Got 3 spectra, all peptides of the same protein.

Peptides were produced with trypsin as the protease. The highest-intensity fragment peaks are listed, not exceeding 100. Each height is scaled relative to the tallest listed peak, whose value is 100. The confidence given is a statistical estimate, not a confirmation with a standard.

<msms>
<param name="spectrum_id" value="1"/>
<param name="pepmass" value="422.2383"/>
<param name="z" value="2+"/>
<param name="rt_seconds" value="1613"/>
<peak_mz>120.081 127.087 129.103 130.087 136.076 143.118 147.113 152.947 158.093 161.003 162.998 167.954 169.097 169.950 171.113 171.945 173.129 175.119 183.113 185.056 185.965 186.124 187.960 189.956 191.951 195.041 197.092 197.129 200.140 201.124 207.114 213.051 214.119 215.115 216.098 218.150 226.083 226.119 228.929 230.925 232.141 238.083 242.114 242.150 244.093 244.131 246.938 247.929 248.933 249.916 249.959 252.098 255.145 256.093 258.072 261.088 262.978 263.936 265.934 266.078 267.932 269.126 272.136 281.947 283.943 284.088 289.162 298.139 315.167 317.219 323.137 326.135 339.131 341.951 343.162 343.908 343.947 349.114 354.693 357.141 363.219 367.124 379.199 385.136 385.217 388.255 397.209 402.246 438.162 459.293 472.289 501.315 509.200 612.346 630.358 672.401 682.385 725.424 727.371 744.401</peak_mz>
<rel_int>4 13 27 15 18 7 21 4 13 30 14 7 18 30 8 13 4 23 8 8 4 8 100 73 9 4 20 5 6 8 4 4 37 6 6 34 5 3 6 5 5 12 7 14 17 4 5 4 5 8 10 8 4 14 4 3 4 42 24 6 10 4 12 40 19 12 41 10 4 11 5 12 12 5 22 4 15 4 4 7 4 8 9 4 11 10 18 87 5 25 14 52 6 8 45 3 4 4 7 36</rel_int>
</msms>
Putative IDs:
* VNEVLGGR	99%
Interpreted peaks:
- 158.093: y_1-NH3
- 175.119: y_1
- 186.124: a_2
- 197.092: b_2-NH3
- 214.119: b_2
- 215.115: y_2-NH3
- 232.141: y_2
- 272.136: y_3-NH3
- 289.162: y_3
- 315.167: a_3
- 326.135: b_3-NH3
- 343.162: b_3
- 385.217: y_4-NH3
- 402.246: y_4
- 501.315: y_5
- 630.358: y_6
- 727.371: y_7-NH3
- 744.401: y_7

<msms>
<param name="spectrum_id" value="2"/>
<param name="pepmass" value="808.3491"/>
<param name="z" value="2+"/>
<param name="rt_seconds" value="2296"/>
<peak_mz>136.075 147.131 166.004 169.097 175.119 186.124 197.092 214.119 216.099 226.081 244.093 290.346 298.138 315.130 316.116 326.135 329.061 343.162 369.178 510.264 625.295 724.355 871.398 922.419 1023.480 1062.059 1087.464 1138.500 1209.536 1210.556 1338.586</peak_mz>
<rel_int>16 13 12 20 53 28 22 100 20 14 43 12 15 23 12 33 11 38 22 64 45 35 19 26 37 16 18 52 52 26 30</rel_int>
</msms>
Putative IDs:
* VNEADTDM[+15.9949]VDTAYR	99%
Interpreted peaks:
- 136.075: imm. Y
- 175.119: y_1
- 186.124: a_2
- 197.092: b_2-NH3
- 214.119: b_2
- 216.099: internal NE-CO
- 226.081: internal NE-H2O
- 244.093: internal NE
- 315.130: internal NEA
- 316.116: internal EAD
- 326.135: b_3-NH3
- 343.162: b_3
- 510.264: y_4
- 625.295: y_5
- 871.398: y_7
- 1023.480: y_9-CH4SO
- 1087.464: y_9
- 1138.500: y_10-CH4SO
- 1209.536: y_11-CH4SO
- 1338.586: y_12-CH4SO

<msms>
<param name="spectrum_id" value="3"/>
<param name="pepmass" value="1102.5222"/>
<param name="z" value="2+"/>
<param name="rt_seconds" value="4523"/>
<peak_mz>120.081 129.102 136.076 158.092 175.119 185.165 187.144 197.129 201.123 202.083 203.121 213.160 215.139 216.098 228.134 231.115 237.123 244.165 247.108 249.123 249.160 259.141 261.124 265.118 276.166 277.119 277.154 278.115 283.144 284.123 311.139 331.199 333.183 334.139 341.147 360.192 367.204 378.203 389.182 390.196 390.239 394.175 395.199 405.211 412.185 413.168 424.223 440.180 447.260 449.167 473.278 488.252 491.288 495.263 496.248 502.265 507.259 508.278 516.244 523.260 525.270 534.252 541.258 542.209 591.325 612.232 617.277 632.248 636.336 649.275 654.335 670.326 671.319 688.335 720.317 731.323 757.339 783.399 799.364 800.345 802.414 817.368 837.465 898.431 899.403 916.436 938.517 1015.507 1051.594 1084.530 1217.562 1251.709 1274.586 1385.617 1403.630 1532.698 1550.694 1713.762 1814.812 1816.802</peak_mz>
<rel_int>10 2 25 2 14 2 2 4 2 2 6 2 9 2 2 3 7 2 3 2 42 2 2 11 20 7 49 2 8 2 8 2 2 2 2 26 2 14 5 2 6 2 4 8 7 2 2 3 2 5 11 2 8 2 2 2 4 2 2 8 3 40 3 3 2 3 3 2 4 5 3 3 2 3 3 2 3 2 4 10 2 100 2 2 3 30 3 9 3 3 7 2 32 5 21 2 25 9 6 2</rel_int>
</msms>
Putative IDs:
* LYITYFEGDSVVPADEETR	99%
Interpreted peaks:
- 120.081: imm. F
- 136.076: imm. Y
- 158.092: y_1-NH3
- 175.119: y_1
- 187.144: internal IT-CO
- 197.129: internal VP
- 215.139: internal IT
- 237.123: internal TY-CO
- 247.108: internal TY-H2O
- 249.123: internal FE-CO
- 249.160: a_2
- 259.141: b_2-H2O
- 265.118: internal TY
- 276.166: y_2
- 277.119: internal FE
- 277.154: b_2
- 283.144: internal YF-CO
- 284.123: internal PAD
- 311.139: internal YF
- 334.139: internal FEG
- 360.192: internal YIT-H2O
- 378.203: internal YIT
- 390.239: b_3
- 394.175: internal TYF-H2O
- 405.211: y_3
- 412.185: internal TYF
- 413.168: internal PADE
- 440.180: internal YFE
- 449.167: internal FEGD
- 473.278: b_4-H2O
- 491.288: b_4
- 516.244: y_4-H2O
- 525.270: internal ITYF
- 534.252: y_4
- 542.209: internal PADEE
- 632.248: y_5-NH3
- 636.336: b_5-H2O
- 649.275: y_5
- 720.317: y_6
- 799.364: y_7-H2O
- 800.345: y_7-NH3
- 817.368: y_7
- 898.431: y_8-H2O
- 899.403: y_8-NH3
- 916.436: y_8
- 1015.507: y_9
- 1084.530: y_10-H2O
- 1217.562: y_11
- 1274.586: y_12
- 1385.617: y_13-H2O
- 1403.630: y_13
- 1532.698: y_14-H2O
- 1550.694: y_14
- 1713.762: y_15
- 1814.812: y_16

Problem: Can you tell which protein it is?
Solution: Alanine--tRNA ligase (PTSG_10699, F2UQ47, Salpingoeca rosetta).

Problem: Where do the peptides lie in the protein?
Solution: LYITYFEGDSVVPADEETR (136-154), VNEADTDMVDTAYR (283-296), VNEVLGGR (913-920).

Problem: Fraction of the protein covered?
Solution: 41 out of 955 residues (4%).